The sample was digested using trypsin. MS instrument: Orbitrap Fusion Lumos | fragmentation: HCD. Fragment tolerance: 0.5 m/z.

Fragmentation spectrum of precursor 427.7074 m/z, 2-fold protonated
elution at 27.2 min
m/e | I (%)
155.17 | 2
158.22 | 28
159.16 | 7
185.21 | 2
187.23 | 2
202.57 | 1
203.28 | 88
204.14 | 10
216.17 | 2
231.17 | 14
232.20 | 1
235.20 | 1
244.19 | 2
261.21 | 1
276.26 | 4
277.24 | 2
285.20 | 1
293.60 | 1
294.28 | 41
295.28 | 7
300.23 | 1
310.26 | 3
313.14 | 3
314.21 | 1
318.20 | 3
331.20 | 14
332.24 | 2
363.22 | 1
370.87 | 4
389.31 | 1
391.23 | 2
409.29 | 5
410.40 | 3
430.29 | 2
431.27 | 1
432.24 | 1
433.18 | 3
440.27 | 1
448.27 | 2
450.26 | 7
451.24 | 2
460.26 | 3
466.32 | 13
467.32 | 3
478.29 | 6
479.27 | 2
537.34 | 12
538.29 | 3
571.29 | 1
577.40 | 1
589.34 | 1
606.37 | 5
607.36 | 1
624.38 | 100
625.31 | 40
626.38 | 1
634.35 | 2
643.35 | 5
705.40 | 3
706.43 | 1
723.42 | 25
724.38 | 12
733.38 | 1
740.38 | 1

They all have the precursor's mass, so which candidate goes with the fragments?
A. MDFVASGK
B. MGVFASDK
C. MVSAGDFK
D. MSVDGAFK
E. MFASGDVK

Option C.

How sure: near certain, 99%
Matched peaks: y2 (294.28); y3 (409.29); y4 (466.32); y5 (537.34); y6 (624.38); y7 (723.42); b2 (231.17); b3 (318.20); y2-H2O (276.26); y3-H2O (391.23); y6-H2O (606.37); y7-H2O (705.40); a2 (203.28); y4 M+1 (467.32); y5 M+1 (538.29); y6 M+1 (625.31); y7 M+1 (724.38)